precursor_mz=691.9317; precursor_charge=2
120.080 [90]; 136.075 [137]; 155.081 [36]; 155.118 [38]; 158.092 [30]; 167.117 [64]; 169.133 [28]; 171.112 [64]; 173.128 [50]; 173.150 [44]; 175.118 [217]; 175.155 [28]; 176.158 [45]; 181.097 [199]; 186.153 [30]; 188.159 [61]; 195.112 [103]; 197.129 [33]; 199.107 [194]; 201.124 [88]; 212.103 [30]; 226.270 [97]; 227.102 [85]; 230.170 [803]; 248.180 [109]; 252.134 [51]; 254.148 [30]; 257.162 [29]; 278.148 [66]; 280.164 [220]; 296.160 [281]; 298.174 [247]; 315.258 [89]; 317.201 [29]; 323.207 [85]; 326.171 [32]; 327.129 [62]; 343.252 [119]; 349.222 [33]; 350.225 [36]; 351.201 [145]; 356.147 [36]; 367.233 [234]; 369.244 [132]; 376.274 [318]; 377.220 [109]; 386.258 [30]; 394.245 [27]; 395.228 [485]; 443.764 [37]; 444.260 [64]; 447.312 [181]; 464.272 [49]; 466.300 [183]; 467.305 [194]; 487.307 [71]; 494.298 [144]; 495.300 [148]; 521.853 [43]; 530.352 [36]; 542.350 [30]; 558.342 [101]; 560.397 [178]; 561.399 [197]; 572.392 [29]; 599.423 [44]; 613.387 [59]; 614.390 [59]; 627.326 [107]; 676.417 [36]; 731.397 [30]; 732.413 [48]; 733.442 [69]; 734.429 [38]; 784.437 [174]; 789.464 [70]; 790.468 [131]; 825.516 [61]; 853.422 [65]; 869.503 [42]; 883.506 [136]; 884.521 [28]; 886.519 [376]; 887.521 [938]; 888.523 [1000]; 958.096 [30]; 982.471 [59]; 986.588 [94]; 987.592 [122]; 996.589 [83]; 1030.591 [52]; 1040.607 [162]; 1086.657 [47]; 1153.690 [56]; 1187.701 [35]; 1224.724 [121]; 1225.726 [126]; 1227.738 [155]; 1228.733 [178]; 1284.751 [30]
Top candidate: [TMT6plex]-LGSAPEVLLVR
How sure: strong
Next best: none
Chemical formula: C60[13C]4H112N15[15N]O17; Precursor error: -0.5 ppm; Backbone bonds with an ion: 7 of 10; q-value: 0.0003; Species: Homo sapiens; Order taken from the database: G2-S3, P5-E6, L9-V10
Annotated peaks:
158.092	y1-NH3
175.118	y1
230.170	whole tag
257.162	y2-NH3
315.258	a1
343.252	b1
487.307	b3
530.352	a4
558.342	b4
599.423	y5
784.437	b6
825.516	y7
883.506	b7
996.589	b8
1040.607	y10

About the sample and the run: Sample origin: Homo sapiens. The sample: strain: SaOS-2; material: osteosarcoma cells; tmt mix: MST4 overexpression and empty vector control, three replicates each. Digestion was done with trypsin. Tandem mass spectra were obtained on Orbitrap Fusion by means of HCD fragmentation.